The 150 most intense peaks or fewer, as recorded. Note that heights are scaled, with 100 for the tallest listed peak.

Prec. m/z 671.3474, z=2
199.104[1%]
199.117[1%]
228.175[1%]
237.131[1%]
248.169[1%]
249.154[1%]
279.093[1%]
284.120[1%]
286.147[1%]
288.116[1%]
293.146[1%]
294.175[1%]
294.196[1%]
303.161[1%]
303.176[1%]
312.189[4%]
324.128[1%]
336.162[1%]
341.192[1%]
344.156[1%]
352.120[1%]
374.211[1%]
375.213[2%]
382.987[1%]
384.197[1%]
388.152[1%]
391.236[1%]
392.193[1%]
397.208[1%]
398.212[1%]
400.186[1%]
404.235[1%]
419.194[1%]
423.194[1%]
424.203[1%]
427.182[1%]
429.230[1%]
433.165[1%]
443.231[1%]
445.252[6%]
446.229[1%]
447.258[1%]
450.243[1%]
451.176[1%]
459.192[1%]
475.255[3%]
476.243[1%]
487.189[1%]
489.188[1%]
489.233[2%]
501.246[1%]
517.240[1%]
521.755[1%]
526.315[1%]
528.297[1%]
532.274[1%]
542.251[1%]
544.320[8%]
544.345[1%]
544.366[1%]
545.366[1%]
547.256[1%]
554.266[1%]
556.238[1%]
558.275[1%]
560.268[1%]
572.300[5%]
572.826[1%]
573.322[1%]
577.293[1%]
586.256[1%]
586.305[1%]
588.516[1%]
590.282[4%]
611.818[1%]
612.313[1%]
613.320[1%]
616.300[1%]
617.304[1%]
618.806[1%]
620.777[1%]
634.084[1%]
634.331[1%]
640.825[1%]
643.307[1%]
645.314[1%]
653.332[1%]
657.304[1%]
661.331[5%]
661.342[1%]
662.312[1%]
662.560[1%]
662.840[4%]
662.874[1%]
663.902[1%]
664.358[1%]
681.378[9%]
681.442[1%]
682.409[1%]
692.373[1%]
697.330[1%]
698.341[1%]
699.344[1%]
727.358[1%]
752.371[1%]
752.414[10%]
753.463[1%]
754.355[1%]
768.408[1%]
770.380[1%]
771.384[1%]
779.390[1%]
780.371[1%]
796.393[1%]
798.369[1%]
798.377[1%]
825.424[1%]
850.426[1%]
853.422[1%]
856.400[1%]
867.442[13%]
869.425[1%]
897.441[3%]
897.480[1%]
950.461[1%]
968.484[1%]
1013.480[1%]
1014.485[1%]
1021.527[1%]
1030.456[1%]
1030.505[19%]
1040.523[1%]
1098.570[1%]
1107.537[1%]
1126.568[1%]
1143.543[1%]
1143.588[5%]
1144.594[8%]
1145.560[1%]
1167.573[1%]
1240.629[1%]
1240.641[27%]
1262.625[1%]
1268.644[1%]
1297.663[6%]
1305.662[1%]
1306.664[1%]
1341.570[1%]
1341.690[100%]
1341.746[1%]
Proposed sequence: TPLYDAHVAAGAR [very strong, 99%]
Modified residues: none
Formula: C59H92N18O18
Theoretical neutral mass: 1340.6837 Da
Mass error: -2.6 ppm
Matched intensity: 82%
Protein's organism: Caulobacter vibrioides
Annotated peaks: 199.10 [b2] | 286.15 [y3-NH3] | 303.18 [y3] | 312.19 [b3] | 324.13 [DAH internal] | 341.19 [y7²⁺] | 374.21 [y4] | 445.25 [y5] | 447.26 [a4] | 475.26 [b4] | 487.19 [YDAH internal] | 489.23 [PLYD internal] | 544.32 [y6] | 560.27 [PLYDA internal] | 572.30 [y11²⁺] | 590.28 [b5] | 611.82 [y12-H2O²⁺] | 612.31 [y12-NH3²⁺] | 643.31 [b6-H2O] | 662.84 [precursor-NH3²⁺] | 664.36 [y7-NH3] | 681.38 [y7] | 697.33 [PLYDAH internal] | 752.41 [y8] | 770.38 [a7] | 771.38 [a7 M+1] | 780.37 [b7-H2O] | 798.38 [b7] | 850.43 [y9-NH3] | 867.44 [y9] | 897.44 [b8] | 950.46 [b9-H2O] | 968.48 [b9] | 1013.48 [y10-NH3] | 1030.51 [y10] | 1126.57 [y11-NH3] | 1143.59 [y11] | 1167.57 [b12] | 1240.64 [y12] | 1341.69 [precursor]

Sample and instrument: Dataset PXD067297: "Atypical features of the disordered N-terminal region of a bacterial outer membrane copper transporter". The specimen is from Caulobacter vibrioides NA1000. Sample conditions: strain: NA1000; medium: PYE. The protease here was trypsin. Mass spectrometer: timsTOF Pro.